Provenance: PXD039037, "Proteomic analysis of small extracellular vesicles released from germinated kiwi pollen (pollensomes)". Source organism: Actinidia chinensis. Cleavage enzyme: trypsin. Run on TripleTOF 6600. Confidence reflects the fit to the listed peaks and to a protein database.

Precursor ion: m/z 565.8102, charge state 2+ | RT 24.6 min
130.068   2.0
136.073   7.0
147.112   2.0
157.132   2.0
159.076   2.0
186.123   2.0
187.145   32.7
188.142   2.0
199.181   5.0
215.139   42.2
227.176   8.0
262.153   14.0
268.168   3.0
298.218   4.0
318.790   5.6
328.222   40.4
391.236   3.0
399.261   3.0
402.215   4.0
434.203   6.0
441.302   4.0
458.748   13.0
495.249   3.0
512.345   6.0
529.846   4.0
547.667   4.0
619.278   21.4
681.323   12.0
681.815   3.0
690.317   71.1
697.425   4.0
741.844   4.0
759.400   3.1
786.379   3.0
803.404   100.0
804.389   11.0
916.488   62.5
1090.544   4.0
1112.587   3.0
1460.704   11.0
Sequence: TLIIANAGDSR
Match probability: 50%
Close rivals: TLLIANAGDSR (confidence 50%)
I/L variants: identical fragment masses.
Ion assignments (best match):
130.068   2.0 (?)
136.073   7.0 (?)
147.112   2.0 (?)
157.132   2.0 (?)
159.076   2.0 (?)
186.123   2.0 (?)
187.145   32.7 (a2+)
188.142   2.0 (?)
199.181   5.0 (internal-LI-CO)
215.139   42.2 (b2+)
227.176   8.0 (internal-LI)
262.153   14.0 (y2+)
268.168   3.0 (?)
298.218   4.0 (?)
318.790   5.6 (?)
328.222   40.4 (b3+)
391.236   3.0 (?)
399.261   3.0 (?)
402.215   4.0 (?)
434.203   6.0 (y4+)
441.302   4.0 (b4+)
458.748   13.0 (y9++)
495.249   3.0 (?)
512.345   6.0 (b5+)
529.846   4.0 (?)
547.667   4.0 (?)
619.278   21.4 (y6+)
681.323   12.0 (?)
681.815   3.0 (?)
690.317   71.1 (y7+)
697.425   4.0 (b7+)
741.844   4.0 (?)
759.400   3.1 (?)
786.379   3.0 (y8-NH3+)
803.404   100.0 (y8+)
804.389   11.0 (?)
916.488   62.5 (y9+)
1090.544   4.0 (?)
1112.587   3.0 (?)
1460.704   11.0 (?)